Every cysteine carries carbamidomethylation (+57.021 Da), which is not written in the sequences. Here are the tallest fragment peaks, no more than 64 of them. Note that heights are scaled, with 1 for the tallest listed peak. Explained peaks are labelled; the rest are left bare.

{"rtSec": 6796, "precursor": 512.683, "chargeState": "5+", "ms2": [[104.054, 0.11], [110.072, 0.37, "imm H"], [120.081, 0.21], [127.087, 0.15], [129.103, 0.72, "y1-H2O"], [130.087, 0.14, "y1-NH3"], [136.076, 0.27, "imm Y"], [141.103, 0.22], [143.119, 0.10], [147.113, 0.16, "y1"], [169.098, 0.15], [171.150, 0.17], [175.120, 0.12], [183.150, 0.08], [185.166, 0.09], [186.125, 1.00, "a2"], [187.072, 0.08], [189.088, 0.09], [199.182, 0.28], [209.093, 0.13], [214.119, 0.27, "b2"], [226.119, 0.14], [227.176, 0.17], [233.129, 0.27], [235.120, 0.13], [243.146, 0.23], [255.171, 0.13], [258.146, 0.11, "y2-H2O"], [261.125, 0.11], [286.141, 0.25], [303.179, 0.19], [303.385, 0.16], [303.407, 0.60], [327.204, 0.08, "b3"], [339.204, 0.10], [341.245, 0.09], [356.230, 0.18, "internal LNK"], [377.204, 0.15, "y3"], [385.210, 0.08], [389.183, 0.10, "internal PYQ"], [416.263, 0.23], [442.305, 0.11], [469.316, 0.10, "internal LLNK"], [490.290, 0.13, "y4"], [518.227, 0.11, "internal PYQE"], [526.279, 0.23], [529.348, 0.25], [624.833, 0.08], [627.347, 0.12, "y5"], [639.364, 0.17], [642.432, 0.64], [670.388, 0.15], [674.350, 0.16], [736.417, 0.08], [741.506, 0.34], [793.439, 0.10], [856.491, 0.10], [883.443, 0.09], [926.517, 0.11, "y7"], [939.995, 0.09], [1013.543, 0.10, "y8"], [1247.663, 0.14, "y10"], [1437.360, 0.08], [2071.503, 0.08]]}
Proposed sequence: NVLLNKLPYQEPHSWIHLTEK, probability 0.90
PTMs: none; Formula: C119H183N31O32; Monoisotopic mass: 2558.3645 Da; Matched intensity: 36%; Bond coverage: 9 of 20; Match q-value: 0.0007; Protein: Large ribosomal subunit protein mL64 (CRIF, Q9VP13); Protein's organism: Drosophila melanogaster; Precursor neutral mass: 2558.379 Da; Residues the ladder does not order: N1-V2, L4-E11, P12-H13, W15-I16, T19-E20

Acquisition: The sample analysed here came from Drosophila melanogaster. Protein digestion was performed with trypsin. Fragmentation mode: HCD.